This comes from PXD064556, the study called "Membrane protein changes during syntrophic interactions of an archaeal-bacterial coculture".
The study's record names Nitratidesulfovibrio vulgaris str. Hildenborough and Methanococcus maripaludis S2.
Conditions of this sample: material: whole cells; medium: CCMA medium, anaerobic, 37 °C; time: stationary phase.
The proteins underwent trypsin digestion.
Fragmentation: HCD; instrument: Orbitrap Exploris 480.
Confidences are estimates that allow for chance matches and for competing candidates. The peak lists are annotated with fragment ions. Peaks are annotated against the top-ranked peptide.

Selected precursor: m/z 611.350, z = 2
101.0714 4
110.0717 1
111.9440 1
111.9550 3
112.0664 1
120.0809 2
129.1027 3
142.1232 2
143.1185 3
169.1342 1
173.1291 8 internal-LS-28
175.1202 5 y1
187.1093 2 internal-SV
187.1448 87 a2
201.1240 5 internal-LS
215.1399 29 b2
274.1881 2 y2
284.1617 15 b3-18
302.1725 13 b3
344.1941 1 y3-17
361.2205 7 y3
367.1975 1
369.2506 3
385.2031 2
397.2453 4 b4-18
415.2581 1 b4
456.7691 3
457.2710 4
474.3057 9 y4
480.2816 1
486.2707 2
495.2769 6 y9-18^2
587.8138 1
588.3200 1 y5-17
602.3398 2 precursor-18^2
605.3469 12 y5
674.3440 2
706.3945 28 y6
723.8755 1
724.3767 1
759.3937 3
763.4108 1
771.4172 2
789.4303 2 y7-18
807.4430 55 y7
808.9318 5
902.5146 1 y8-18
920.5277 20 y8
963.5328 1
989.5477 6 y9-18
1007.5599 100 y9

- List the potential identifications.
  {"TLSLTTMLSVR": 0.99}

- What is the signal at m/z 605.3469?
  That's y5 at m/z 605.3469, in other words the last 5 residues (MLSVR), charge 1+.

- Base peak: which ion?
  m/z 1007.5599: y9, the last 9 residues (SLTTMLSVR), charge 1+.

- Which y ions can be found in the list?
  y1, y2, y3, y4, y5, y6, y7, y8 and y9.

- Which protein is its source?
  Conserved domain protein (DVU_2787, Q727R8, Nitratidesulfovibrio vulgaris), residues 48 to 58.